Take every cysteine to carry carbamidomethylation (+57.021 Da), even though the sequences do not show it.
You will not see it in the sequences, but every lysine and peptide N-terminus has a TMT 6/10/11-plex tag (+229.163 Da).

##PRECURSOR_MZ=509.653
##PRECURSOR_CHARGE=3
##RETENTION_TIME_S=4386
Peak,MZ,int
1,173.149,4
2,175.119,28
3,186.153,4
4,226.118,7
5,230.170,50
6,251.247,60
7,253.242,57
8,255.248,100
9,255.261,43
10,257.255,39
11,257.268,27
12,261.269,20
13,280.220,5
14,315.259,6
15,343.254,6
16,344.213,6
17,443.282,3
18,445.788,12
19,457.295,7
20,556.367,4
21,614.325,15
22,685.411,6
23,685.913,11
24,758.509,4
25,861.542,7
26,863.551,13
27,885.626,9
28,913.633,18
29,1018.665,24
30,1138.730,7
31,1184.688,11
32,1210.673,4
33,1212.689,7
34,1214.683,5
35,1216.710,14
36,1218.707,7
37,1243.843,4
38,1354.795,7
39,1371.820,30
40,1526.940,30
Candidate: INVKPQVDR - probable, 90%
Elemental formula: C62[13C]8H121N17[15N]2O18; Share of listed intensity explained: 26%; Cleavages seen: 6 of 8; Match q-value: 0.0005; Source protein: adenosylhomocysteinase (A0A3Q2DK66); Precursor neutral mass: 1525.937 Da; Residues whose order the peaks leave open: P5-Q6, V7-D8
Peak assignments: y1 = 175.119, tag ion = 230.170, a1 = 315.259, b1 = 343.254, b2 = 457.295, b3 = 556.367, y5 = 614.325, a4 = 885.626, b4 = 913.633, b6 = 1138.730, y8 = 1184.688, precursor = 1526.940

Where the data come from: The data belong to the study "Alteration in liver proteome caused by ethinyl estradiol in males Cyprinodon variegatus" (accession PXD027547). The material is from Cyprinodon variegatus. The proteins had been digested by trypsin. For these measurements the instrument was LTQ Orbitrap Elite.